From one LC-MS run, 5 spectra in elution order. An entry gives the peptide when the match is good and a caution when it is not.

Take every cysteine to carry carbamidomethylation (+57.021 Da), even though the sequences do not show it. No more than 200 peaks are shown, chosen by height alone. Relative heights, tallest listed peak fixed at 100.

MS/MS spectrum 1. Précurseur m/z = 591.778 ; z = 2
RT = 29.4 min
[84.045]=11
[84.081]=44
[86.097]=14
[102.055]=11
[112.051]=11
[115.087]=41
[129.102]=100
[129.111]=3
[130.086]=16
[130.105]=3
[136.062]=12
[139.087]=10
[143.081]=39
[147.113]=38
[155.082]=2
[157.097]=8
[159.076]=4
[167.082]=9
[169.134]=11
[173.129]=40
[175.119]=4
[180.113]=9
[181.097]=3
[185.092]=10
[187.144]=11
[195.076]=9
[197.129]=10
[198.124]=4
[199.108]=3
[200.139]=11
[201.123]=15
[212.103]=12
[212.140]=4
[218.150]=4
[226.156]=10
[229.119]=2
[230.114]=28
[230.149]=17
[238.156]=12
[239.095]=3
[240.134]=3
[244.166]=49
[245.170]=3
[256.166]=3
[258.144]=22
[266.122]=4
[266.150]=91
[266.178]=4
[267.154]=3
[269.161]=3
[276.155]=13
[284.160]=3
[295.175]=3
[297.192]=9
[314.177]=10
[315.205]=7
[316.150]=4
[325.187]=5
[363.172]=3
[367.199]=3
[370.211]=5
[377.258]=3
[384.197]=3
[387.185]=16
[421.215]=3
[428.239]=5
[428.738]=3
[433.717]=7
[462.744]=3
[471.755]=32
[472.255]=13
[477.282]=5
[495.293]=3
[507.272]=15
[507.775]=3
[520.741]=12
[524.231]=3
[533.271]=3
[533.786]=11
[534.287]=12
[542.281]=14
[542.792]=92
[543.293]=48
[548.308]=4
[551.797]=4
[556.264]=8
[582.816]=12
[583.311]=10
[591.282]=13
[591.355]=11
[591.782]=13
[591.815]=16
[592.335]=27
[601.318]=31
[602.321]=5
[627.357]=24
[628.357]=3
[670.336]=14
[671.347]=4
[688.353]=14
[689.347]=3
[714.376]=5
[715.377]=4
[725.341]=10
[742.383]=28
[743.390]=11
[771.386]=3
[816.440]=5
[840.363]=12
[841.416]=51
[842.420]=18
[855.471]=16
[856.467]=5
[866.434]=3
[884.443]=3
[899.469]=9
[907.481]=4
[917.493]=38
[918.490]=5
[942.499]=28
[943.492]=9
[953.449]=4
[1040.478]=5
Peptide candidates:
1) AASLDTRGS(+79.97)PK, good, 90%
2) AASLDT(+79.97)RGSPK, speculative, 5%
Mods: phosphorylation on S9; Elemental formula: C45H80N15O20P; Calculated monoisotopic mass: 1181.5442 Da; Measured neutral mass: 1181.541 Da
Peak assignments (top candidate):
147.113,y1+
244.166,y2+
725.341,y6+
363.172,y6++
840.363,y7+
953.449,y8+
1040.478,y9+
520.741,y9++
556.264,y10++
143.081,b2+
230.114,b3+
129.102,y1-H2O+
130.086,y1-NH3+
226.156,y2-H2O+
370.211,y4-H3PO4+
627.357,y6-H3PO4+
314.177,y6-H3PO4++
742.383,y7-H3PO4+
855.471,y8-H3PO4+
428.239,y8-H3PO4++
942.499,y9-H3PO4+
471.755,y9-H3PO4++
507.272,y10-H3PO4++
212.103,b3-H2O+
325.187,b4-H2O+
841.416,b9-H3PO4+
421.215,b9-H3PO4++
115.087,a2+
542.792,precursor-H3PO4++
591.782,precursor++
159.076,internal-AS
173.129,internal-SL-CO
201.123,internal-SL
229.119,internal-LD
316.150,internal-SLD
387.185,internal-ASLD
84.081,K-NH3 immonium
86.097,L/I immonium
130.105,y1-H2O+ M+1
245.170,y2+ M+1
428.738,y8-H3PO4++ M+1
472.255,y9-H3PO4++ M+1
507.775,y10-H3PO4++ M+1
543.293,precursor-H3PO4++ M+1
628.357,y6-H3PO4+ M+1
743.390,y7-H3PO4+ M+1
842.420,b9-H3PO4+ M+1

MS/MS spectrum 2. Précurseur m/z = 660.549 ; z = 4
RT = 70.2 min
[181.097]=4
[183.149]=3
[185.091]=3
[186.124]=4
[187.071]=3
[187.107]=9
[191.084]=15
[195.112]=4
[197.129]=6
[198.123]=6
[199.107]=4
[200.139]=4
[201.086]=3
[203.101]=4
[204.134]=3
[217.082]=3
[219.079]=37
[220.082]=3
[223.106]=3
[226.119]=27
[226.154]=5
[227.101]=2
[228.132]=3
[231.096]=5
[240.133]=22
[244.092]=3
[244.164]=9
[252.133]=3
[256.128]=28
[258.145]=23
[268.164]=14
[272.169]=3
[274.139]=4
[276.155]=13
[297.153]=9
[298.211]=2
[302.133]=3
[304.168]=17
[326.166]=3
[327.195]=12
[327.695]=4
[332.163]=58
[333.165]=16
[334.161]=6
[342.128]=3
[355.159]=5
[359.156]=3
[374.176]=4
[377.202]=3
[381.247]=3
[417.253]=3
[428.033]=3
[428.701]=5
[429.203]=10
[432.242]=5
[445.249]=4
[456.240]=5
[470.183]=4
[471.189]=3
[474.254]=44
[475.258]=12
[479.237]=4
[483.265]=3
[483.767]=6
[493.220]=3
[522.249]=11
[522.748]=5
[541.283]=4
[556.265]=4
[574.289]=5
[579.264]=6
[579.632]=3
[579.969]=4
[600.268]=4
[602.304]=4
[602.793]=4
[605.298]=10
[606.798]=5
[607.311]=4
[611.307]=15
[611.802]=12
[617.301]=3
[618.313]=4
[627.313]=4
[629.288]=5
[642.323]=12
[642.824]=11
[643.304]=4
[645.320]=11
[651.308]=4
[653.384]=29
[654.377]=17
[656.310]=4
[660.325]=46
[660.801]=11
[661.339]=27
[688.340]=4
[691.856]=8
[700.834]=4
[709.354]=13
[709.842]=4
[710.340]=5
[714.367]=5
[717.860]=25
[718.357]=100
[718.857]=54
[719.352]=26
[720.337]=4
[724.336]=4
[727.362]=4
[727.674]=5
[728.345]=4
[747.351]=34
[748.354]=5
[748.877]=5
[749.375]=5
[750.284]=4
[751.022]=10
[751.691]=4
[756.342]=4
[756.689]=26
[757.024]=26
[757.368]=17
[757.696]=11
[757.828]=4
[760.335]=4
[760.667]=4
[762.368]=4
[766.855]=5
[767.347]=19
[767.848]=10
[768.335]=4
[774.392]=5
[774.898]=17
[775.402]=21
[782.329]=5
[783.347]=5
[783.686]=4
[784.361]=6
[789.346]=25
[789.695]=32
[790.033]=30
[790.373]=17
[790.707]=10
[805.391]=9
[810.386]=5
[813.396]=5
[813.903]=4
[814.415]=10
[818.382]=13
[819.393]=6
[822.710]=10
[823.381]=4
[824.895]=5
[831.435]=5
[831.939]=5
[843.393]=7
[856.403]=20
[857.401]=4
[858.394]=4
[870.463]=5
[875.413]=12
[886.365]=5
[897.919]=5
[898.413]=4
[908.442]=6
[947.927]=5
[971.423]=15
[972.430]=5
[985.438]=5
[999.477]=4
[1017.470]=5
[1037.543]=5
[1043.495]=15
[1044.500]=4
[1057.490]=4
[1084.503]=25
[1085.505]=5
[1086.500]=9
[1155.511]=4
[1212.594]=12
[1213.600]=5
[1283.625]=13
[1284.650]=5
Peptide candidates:
1) SS(+79.97)VSSRQSDENVAKLDHNMPTEK, speculative, 30%
2) SSVSSRQS(+79.97)DENVAKLDHNMPTEK, speculative, 25%
3) S(+79.97)SVSSRQSDENVAKLDHNMPTEK, speculative, 15%
4) SSVSS(+79.97)RQSDENVAKLDHNMPTEK, speculative, 15%
Measured neutral mass: 2638.167 Da
Peak assignments (top candidate):
276.155,y2+
377.202,y3+
474.254,y4+
605.298,y5+
856.403,y7+
428.701,y7++
971.423,y8+
1084.503,y9+
1212.594,y10+
606.798,y10++
1283.625,y11+
642.323,y11++
691.856,y12++
748.877,y13++
813.396,y14++
258.145,y2-H2O+
456.240,y4-H2O+
256.128,b3-H3PO4+
274.139,internal-VSS
475.258,y4+ M+1
642.824,y11++ M+1
749.375,y13++ M+1
813.903,y14++ M+1
857.401,y7+ M+1
972.430,y8+ M+1
1085.505,y9+ M+1
1213.600,y10+ M+1

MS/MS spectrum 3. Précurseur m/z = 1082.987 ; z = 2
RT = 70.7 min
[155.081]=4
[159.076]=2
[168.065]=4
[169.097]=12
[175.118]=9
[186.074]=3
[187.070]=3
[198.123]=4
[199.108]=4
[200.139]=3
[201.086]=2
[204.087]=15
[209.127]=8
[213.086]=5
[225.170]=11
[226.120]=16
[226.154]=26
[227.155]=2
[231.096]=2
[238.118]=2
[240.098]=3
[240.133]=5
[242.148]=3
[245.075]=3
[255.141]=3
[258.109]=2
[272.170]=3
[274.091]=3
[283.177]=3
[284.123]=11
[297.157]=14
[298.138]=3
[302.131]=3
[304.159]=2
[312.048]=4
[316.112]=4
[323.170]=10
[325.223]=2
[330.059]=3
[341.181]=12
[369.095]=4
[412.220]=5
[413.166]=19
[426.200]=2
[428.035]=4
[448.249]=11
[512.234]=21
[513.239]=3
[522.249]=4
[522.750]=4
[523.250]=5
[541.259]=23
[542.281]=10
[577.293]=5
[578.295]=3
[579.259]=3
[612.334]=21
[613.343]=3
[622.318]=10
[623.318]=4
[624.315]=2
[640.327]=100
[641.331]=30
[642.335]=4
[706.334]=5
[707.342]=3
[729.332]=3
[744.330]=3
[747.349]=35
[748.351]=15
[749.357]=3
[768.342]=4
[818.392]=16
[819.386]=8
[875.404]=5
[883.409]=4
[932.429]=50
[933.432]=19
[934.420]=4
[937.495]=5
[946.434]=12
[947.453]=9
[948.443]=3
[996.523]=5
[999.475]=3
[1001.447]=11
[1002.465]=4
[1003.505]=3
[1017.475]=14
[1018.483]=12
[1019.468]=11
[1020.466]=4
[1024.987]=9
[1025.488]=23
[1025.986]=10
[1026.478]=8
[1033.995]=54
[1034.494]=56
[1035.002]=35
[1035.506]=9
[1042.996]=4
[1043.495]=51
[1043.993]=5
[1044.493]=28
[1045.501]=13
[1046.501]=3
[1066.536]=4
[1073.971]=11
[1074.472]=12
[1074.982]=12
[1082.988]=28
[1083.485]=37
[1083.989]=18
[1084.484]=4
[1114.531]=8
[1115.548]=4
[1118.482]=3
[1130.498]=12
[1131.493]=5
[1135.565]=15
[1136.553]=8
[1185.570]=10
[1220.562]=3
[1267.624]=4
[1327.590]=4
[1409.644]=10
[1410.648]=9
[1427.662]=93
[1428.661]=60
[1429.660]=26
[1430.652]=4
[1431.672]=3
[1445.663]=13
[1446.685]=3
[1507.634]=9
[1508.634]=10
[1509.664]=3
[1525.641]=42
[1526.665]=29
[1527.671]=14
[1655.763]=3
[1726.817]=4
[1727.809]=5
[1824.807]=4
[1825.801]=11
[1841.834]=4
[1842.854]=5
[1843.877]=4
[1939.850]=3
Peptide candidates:
1) KPDAEVPTVES(+79.97)PEEEATTR, firm, 99%
Mods: phosphorylation on S11; Elemental formula: C87H142N23O39P; Calculated monoisotopic mass: 2163.9573 Da; Source protein: AHNAK nucleoprotein 2 (AHNAK2, A0A5F7ZVU6); Location: 5328-5346; Measured neutral mass: 2163.959 Da
Peak assignments:
175.118,y1+
448.249,y4+
577.293,y5+
706.334,y6+
932.429,y8+
1525.641,y13+
226.154,b2+
341.181,b3+
412.220,b4+
541.259,b5+
640.327,b6+
937.495,b9+
1066.536,b10+
1001.447,y9-H3PO4+
1130.498,y10-H3PO4+
1427.662,y13-H3PO4+
1507.634,y13-H2O+
1655.763,y15-H3PO4+
1726.817,y16-H3PO4+
1841.834,y17-H3PO4+
209.127,b2-NH3+
323.170,b3-H2O+
523.250,b5-H2O+
622.318,b6-H2O+
1135.565,b11-H3PO4+
612.334,a6+
1033.995,precursor-H3PO4++
1073.971,precursor-H2O++
1082.988,precursor++
159.076,internal-DA-CO
187.070,internal-DA
199.108,internal-PT
201.086,internal-AE
213.086,internal-PD
284.123,internal-PDA
302.131,internal-EAT
316.112,internal-DAE
413.166,internal-PDAE
512.234,internal-PDAEV
227.155,b2+ M+1
513.239,internal-PDAEV M+1
578.295,y5+ M+1
623.318,b6-H2O+ M+1
641.331,b6+ M+1
642.335,b6+ M+2
707.342,y6+ M+1
933.432,y8+ M+1
1034.494,precursor-H3PO4++ M+1
1035.002,precursor-H3PO4++ M+2
1035.506,precursor-H3PO4++ M+3
1074.472,precursor-H2O++ M+1
1074.982,precursor-H2O++ M+2
1083.485,precursor++ M+1
1083.989,precursor++ M+2
1084.484,precursor++ M+3
1131.493,y10-H3PO4+ M+1
1428.661,y13-H3PO4+ M+1
1429.660,y13-H3PO4+ M+2
1430.652,y13-H3PO4+ M+3
1508.634,y13-H2O+ M+1
1727.809,y16-H3PO4+ M+1

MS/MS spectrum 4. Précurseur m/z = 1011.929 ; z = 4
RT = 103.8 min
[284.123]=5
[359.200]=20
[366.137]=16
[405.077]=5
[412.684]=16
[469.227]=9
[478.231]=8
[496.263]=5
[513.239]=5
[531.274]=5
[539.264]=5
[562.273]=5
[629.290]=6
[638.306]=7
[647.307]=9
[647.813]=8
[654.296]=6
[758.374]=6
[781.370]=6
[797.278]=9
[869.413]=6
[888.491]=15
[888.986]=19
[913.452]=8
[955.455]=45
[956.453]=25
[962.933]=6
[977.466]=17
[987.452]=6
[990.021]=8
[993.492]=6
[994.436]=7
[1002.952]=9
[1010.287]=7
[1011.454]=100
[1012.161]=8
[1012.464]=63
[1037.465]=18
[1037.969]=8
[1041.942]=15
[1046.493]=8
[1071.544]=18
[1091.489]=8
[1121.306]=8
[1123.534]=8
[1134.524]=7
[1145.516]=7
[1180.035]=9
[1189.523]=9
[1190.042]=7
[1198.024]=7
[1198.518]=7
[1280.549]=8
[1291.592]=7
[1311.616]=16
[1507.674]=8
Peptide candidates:
1) SRGEHSSTLPASTPSYTSGTSPTSLSSLEEDS(+79.97)DSS(+79.97)PSR, tentative, 40%
2) SRGEHSSTLPASTPSYTSGTSPTSLSSLEEDSDS(+79.97)S(+79.97)PSR, speculative, 30%
3) SRGEHSSTLPASTPSYTSGTSPTSLSSLEEDS(+79.97)DS(+79.97)SPSR, speculative, 10%
Measured neutral mass: 4043.687 Da
Peak assignments (top candidate):
359.200,y3+
1010.287,y8+
654.296,b6+
955.455,b9+
478.231,b9++
1123.534,b11+
562.273,b11++
1311.616,b13+
1002.952,b20++
1046.493,b21++
1145.516,b23++
797.278,y7-H3PO4+
1121.306,y9-H2O+
412.684,b8-H2O++
469.227,b9-H2O++
647.307,b13-H2O++
994.436,b20-NH3++
1037.465,b21-H2O++
1180.035,b24-H2O++
987.452,precursor-H3PO4++++
647.813,b13-H2O++ M+1
956.453,b9+ M+1
1037.969,b21-H2O++ M+1

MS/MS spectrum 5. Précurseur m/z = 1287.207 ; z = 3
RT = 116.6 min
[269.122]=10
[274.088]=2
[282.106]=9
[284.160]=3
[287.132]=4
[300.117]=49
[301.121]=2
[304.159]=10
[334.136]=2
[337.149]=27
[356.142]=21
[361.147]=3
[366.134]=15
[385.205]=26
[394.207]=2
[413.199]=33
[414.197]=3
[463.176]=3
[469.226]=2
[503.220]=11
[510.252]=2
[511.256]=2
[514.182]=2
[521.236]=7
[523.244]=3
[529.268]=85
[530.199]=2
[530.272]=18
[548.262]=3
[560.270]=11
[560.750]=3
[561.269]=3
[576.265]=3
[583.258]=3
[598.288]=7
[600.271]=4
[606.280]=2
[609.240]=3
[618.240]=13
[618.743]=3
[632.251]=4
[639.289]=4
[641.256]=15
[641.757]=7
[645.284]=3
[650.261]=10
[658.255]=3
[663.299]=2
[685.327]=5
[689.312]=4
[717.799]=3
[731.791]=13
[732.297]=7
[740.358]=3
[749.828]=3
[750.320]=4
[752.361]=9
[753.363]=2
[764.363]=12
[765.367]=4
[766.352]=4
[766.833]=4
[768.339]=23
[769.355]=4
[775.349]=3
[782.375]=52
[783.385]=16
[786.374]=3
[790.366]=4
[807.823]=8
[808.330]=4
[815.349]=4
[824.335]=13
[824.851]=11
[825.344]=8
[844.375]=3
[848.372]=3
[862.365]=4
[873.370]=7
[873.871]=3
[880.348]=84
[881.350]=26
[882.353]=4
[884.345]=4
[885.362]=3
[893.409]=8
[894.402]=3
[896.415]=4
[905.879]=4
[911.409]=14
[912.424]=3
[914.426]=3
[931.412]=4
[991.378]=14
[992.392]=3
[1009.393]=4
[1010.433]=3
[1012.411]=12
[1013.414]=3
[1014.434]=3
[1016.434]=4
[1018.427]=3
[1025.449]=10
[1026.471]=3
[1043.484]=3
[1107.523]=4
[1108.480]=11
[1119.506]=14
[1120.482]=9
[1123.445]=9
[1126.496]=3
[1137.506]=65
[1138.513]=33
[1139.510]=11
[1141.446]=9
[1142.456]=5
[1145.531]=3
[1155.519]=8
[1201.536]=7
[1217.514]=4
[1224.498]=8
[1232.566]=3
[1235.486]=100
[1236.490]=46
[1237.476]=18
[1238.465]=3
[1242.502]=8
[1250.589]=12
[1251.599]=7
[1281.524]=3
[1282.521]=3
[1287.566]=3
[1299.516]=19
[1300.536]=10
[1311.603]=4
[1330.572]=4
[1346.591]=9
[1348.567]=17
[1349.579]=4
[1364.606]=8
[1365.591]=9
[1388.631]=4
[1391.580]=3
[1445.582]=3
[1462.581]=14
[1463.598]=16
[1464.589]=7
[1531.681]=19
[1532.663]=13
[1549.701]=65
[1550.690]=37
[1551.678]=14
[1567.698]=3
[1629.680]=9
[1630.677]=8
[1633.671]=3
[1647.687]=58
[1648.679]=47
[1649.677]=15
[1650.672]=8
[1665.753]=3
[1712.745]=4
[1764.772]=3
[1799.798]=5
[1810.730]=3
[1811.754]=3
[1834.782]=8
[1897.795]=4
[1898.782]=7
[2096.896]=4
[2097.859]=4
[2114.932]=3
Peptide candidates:
1) EPQPS(+79.97)PPAQETGYSTLAQSYPSDLPEEPSS(+79.97)PQER, good, 90%
Mods: phosphorylation on S5 and phosphorylation on S30; Elemental formula: C159H241N41O67P2; Calculated monoisotopic mass: 3858.6187 Da; Measured neutral mass: 3858.599 Da
Peak assignments:
304.159,y2+
529.268,y4+
880.348,y7+
1009.393,y8+
1235.486,y10+
618.240,y10++
1348.567,y11+
1463.598,y12+
1647.687,y14+
824.335,y14++
1810.730,y15+
905.879,y15++
1897.795,y16+
2096.896,y18+
884.345,b8+
1012.411,b9+
1141.446,b10+
1242.502,b11+
1299.516,b12+
1462.581,b13+
1834.782,b17+
287.132,y2-NH3+
511.256,y4-H2O+
598.288,y5-H3PO4+
685.327,y6-H3PO4+
782.375,y7-H3PO4+
911.409,y8-H3PO4+
991.378,y8-H2O+
1137.506,y10-H3PO4+
609.240,y10-H2O++
1250.589,y11-H3PO4+
1330.572,y11-H2O+
1549.701,y14-H3PO4+
1629.680,y14-H2O+
775.349,y14-H3PO4++
815.349,y14-H2O++
1712.745,y15-H3PO4+
1799.798,y16-H3PO4+
1300.536,y23-H2O++
337.149,b3-H2O+
521.236,b5-H3PO4+
786.374,b8-H3PO4+
914.426,b9-H3PO4+
1043.484,b10-H3PO4+
1123.445,b10-H2O+
1224.498,b11-H2O+
1201.536,b12-H3PO4+
1364.606,b13-H3PO4+
1665.753,b16-H3PO4+
2114.932,b20-H3PO4+
1281.524,precursor-NH3+++
282.106,internal-PSD-H2O
300.117,internal-PSD
356.142,internal-PEE
394.207,internal-PPAQ
413.199,internal-PSDL
463.176,internal-YPSD
469.226,internal-LPEE
510.252,internal-PSDLP
523.244,internal-PPAQE
530.199,internal-PS(+79.97)PPA
658.255,internal-PS(+79.97)PPAQ
301.121,internal-PSD M+1
530.272,y4+ M+1
618.743,y10++ M+1
783.385,y7-H3PO4+ M+1
881.350,y7+ M+1
882.353,y7+ M+2
1013.414,b9+ M+1
1138.513,y10-H3PO4+ M+1
1139.510,y10-H3PO4+ M+2
1142.456,b10+ M+1
1236.490,y10+ M+1
1251.599,y11-H3PO4+ M+1
1349.579,y11+ M+1
1630.677,y14-H2O+ M+1
1648.679,y14+ M+1
1649.677,y14+ M+2
1650.672,y14+ M+3

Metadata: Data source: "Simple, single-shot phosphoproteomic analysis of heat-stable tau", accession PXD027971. The study covers Macaca mulatta and Rattus norvegicus. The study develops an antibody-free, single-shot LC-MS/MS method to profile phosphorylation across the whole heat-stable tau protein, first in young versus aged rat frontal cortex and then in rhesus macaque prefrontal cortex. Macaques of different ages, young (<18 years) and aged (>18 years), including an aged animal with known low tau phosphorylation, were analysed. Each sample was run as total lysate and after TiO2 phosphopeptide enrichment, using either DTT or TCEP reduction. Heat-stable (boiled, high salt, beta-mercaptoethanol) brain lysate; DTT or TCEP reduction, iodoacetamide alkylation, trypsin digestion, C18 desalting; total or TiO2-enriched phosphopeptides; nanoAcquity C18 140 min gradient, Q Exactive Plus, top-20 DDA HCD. Sample details: material: dorsolateral prefrontal cortex; time: 7 years of age; age group: young; extract: heat-stable fraction, TiO2 phosphopeptide enrichment. Proteolysis: trypsin.